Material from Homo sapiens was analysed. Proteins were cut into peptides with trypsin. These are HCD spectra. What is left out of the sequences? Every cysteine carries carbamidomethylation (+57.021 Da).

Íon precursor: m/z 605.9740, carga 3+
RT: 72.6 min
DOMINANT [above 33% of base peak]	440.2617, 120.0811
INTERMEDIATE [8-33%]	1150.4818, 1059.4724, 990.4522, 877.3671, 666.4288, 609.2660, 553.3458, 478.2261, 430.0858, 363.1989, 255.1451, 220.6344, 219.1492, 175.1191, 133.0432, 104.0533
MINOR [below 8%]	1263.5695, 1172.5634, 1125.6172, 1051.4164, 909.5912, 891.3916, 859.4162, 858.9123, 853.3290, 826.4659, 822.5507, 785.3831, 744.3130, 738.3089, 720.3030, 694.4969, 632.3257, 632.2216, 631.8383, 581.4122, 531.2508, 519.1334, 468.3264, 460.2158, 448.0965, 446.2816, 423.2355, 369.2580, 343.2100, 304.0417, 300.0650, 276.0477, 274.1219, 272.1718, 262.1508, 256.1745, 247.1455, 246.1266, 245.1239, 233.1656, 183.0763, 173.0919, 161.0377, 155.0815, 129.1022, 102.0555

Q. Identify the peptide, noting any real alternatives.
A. VFFCHGELCIIPAPR (confidence 99%)

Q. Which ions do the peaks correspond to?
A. 102.0555: E immonium; 120.0811: F immonium; 133.0432: C(cam) immonium; 175.1191: y1; 219.1492: a2; 220.6344: y4(2+); 246.1266: internal-LC-28; 247.1455: b2; 255.1451: y2-17; 272.1718: y2; 274.1219: internal-LC; 343.2100: y3; 423.2355: y4-17; 440.2617: y4; 553.3458: y5; 631.8383: y11(2+); 666.4288: y6; 785.3831: y13(2+); 826.4659: y7; 877.3671: b7; 990.4522: b8; 1125.6172: y10; 1150.4818: b9; 1263.5695: b10

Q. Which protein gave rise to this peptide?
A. Protein ecdysoneless homolog (ECD, O95905), residues 138 to 152.

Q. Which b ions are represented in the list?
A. b2, b7, b8, b9 and b10.

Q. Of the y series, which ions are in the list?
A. y1, y2, y3, y4, y5, y6, y7, y10, y11 and y13.

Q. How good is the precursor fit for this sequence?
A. The error is +2.3 ppm, given a calculated m/z of 605.9726.